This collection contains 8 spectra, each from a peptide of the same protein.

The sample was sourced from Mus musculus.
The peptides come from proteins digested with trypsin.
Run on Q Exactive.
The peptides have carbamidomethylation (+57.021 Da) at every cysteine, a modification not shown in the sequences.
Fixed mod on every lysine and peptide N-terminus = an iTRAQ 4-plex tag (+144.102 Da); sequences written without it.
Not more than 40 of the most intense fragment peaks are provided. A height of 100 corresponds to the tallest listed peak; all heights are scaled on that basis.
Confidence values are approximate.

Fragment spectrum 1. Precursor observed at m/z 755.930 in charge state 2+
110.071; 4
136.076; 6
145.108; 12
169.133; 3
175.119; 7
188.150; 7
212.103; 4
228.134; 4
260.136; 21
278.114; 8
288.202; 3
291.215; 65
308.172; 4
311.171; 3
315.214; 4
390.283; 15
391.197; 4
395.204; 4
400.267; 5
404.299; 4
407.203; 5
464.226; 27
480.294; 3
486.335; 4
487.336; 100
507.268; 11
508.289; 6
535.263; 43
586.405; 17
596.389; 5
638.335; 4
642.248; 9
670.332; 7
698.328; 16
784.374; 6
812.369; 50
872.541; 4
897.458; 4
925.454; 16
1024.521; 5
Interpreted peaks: {"291.215": "y1", "390.283": "y2", "487.336": "y3", "586.405": "y4", "260.136": "b1", "407.203": "b2", "464.226": "b3", "535.263": "b4", "698.328": "b5", "812.369": "b6", "925.454": "b7", "1024.521": "b8", "507.268": "a4", "670.332": "a5", "784.374": "a6", "897.458": "a7", "228.134": "int(NI)", "278.114": "int(YN)", "391.197": "int(YNI)", "136.076": "imm(Y)", "145.108": "tag ion"}
Peptide: DFGAYNIVPVK
Certainty: 99%
Other contenders: none close

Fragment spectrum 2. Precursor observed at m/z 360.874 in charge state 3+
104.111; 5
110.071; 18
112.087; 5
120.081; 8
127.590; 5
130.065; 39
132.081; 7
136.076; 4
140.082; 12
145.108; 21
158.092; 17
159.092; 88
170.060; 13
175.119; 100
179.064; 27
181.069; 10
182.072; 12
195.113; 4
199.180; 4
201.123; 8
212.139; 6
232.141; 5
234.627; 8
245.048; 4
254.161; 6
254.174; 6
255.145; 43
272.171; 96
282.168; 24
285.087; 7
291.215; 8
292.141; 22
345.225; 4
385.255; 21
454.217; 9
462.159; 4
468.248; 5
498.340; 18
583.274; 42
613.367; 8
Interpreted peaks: {"175.119": "y1", "272.171": "y2", "385.255": "y3", "498.340": "y4", "613.367": "y5", "282.168": "b1", "468.248": "b2", "234.627": "b2(2+)", "583.274": "b3", "292.141": "b3(2+)", "158.092": "y1-NH3", "254.161": "y2-H2O", "255.145": "y2-NH3", "254.174": "a1", "110.071": "imm(H)", "112.087": "imm(R-NH3)", "159.092": "imm(W)", "145.108": "tag ion"}
Peptide: HWDIIPR
Certainty: 99%
Other contenders: none close

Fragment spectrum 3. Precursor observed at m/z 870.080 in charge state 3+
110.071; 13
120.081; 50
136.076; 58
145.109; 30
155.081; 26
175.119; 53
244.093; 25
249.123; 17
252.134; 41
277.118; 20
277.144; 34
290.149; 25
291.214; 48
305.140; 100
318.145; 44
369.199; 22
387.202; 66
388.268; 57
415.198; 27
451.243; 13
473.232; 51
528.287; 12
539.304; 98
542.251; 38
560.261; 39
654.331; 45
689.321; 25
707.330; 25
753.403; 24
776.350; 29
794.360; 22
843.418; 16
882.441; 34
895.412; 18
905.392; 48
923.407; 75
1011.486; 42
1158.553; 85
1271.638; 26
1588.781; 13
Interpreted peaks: {"175.119": "y1", "369.199": "y3", "539.304": "y5", "654.331": "y6", "753.403": "y7", "882.441": "y8", "1011.486": "y9", "1158.553": "y10", "1271.638": "y11", "1588.781": "y14", "843.418": "y15(2+)", "305.140": "b1", "473.232": "b3", "560.261": "b4", "707.330": "b5", "794.360": "b6", "923.407": "b7", "451.243": "y4-NH3", "542.251": "b4-H2O", "689.321": "b5-H2O", "776.350": "b6-H2O", "905.392": "b7-H2O", "277.144": "a1", "895.412": "a7", "155.081": "int(PG)", "249.123": "int(FE-CO)", "252.134": "int(PPG)", "277.118": "int(FE)", "318.145": "int(PGY)", "415.198": "int(PPGY)", "110.071": "imm(H)", "120.081": "imm(F)", "136.076": "imm(Y)", "145.109": "tag ion"}
Peptide: CPASFSEPPGYIFEEVDAVGHR
Certainty: 99%
Other contenders: none close

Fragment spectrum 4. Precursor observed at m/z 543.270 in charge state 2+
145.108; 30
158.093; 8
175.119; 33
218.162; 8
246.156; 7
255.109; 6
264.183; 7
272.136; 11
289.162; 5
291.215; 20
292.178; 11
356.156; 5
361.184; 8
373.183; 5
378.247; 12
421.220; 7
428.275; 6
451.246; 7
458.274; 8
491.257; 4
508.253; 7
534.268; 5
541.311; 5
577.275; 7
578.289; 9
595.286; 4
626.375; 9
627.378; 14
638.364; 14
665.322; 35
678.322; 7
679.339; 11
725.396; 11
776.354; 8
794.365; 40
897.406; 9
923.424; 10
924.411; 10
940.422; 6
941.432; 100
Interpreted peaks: {"175.119": "y1", "289.162": "y2", "491.257": "y4", "578.289": "y5", "665.322": "y6", "794.365": "y7", "292.178": "b1", "421.220": "b2", "508.253": "b3", "595.286": "b4", "158.093": "y1-NH3", "272.136": "y2-NH3", "373.183": "y3-NH3", "776.354": "y7-H2O", "577.275": "b4-H2O", "678.322": "b5-H2O", "264.183": "a1", "534.268": "precursor-H2O(2+)", "145.108": "tag ion"}
Peptide: FESSTTNR
Certainty: 99%
Other contenders: none close

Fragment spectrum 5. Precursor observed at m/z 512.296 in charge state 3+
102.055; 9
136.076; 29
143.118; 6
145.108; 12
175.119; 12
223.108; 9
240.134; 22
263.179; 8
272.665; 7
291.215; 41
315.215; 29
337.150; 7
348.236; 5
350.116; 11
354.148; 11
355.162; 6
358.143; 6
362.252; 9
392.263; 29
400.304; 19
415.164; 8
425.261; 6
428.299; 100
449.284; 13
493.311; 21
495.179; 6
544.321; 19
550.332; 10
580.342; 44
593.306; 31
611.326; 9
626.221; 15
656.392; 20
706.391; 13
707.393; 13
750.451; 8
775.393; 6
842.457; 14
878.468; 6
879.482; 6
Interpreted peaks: {"291.215": "y1", "392.263": "y2", "493.311": "y3", "580.342": "y4", "750.451": "y6", "315.215": "b2", "428.299": "b3", "656.392": "b5", "842.457": "b7", "400.304": "a3", "358.143": "int(PME)", "415.164": "int(PMEG)", "102.055": "imm(E)", "145.108": "tag ion"}
Peptide: VAIPMEGLSTTK
Certainty: 99%
Other contenders: none close

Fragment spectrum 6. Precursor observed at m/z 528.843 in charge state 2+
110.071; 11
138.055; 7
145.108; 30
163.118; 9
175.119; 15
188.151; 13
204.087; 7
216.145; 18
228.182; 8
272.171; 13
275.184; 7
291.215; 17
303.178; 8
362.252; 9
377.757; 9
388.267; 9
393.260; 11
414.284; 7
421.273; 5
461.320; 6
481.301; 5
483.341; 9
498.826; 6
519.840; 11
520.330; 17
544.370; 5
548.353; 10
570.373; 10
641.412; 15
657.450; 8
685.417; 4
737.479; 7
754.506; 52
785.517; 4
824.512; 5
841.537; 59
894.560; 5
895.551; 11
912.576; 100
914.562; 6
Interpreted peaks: {"175.119": "y1", "272.171": "y2", "544.370": "y3", "657.450": "y4", "754.506": "y5", "377.757": "y5(2+)", "841.537": "y6", "421.273": "y6(2+)", "216.145": "b1", "303.178": "b2", "785.517": "b5", "393.260": "b5(2+)", "737.479": "y5-NH3", "824.512": "y6-NH3", "188.151": "a1", "275.184": "a2", "519.840": "precursor-H2O(2+)", "520.330": "precursor-NH3(2+)", "483.341": "int(PIK)", "570.373": "int(SPIK)", "145.108": "tag ion"}
Peptide: ASPIKPR
Certainty: 99%
Other contenders: none close

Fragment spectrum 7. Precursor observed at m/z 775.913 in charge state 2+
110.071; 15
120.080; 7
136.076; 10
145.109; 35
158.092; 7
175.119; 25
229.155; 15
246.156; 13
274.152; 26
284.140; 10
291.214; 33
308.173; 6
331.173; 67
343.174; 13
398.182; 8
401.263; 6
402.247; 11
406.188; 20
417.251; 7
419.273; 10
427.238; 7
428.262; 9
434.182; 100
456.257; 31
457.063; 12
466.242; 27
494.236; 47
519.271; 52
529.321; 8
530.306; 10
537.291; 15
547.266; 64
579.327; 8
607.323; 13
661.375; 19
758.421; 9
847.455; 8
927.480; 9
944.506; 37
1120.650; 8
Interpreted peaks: {"291.214": "y1", "419.273": "y2", "661.375": "y4", "847.455": "y5", "944.506": "y6", "331.173": "b2", "494.236": "b3", "607.323": "b4", "401.263": "y2-H2O", "402.247": "y2-NH3", "529.321": "y3-H2O", "530.306": "y3-NH3", "927.480": "y6-NH3", "466.242": "a3", "579.327": "a4", "398.182": "int(PWN)", "136.076": "imm(Y)", "145.109": "tag ion"}
Peptide: ADYLPWNQQK
Certainty: 99%
Other contenders: none close

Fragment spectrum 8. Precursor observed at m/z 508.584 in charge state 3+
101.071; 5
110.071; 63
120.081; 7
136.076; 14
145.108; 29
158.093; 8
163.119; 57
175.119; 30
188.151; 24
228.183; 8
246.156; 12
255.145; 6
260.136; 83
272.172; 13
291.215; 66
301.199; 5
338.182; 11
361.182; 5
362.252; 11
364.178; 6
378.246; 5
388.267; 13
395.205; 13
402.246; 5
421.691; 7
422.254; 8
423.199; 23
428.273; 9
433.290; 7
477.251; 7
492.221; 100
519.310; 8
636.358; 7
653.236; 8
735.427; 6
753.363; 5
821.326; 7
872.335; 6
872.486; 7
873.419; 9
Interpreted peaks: {"291.215": "y1", "422.254": "y2", "519.310": "y3", "246.156": "b1", "364.178": "b5(2+)", "421.691": "b6(2+)", "101.071": "imm(Q)", "110.071": "imm(H)", "136.076": "imm(Y)", "145.108": "tag ion"}
Peptide: TTHQDDYPMK
Certainty: 99%
Other contenders: none close

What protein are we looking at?
Predicted gene 15229 (Gm15229, A0ABJ3HNY8).

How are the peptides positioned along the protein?
VAIPMEGLSTTK (65-76), DFGAYNIVPVK (78-88), ASPIKPR (120-126), ADYLPWNQQK (144-153), TTHQDDYPMK (174-183), FESSTTNR (337-344), HWDIIPR (349-355), CPASFSEPPGYIFEEVDAVGHR (423-444).

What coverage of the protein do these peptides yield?
In residues: 87 of 465, or 19%.